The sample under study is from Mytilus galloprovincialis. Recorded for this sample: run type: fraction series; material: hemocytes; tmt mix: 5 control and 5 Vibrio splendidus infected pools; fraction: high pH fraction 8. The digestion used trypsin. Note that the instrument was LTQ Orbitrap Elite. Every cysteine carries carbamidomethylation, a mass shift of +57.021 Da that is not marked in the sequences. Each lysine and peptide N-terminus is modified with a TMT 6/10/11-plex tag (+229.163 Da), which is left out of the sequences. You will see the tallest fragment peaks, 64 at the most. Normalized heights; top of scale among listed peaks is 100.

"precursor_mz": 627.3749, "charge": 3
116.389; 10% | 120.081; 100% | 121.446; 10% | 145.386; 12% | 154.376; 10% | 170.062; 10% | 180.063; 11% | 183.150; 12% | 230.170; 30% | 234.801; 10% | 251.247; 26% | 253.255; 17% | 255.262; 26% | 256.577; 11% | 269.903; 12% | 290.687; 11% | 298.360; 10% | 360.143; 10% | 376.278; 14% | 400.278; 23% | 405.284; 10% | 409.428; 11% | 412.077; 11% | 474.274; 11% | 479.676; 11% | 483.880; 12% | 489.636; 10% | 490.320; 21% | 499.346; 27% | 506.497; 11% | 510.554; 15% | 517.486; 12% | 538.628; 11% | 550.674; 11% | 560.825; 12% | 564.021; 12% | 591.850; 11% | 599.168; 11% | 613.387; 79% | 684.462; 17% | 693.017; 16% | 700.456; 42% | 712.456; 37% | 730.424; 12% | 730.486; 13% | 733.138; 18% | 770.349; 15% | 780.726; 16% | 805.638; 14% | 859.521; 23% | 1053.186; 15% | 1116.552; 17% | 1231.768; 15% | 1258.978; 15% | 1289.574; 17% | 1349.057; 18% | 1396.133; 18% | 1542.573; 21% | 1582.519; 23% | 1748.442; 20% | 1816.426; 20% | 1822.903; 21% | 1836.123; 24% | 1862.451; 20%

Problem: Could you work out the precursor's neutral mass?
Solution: 1879.103 Da. Working: subtract the proton mass 1.00728 from the m/z, then multiply by 3.

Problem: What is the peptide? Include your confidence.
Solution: GIVNVFSSFPINK
Probability: 0.99
Competing matches: -

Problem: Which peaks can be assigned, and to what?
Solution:
ion	m/z
Imm-F	120.08
b4	613.39
y4	700.46
b5	712.46
tag ion	230.17
b3	499.35
b6	859.52
b2	400.28
y2	490.32
a5	684.46
y1	376.28

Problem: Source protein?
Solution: Uncharacterized protein (MGAL_10B051171, A0A8B6FB57), residues 235 to 247.

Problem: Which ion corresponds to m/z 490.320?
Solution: mz=490.320; ion=y2; description=the last 2 residues (NK), charge 1+

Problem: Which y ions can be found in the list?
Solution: y1, y2 and y4.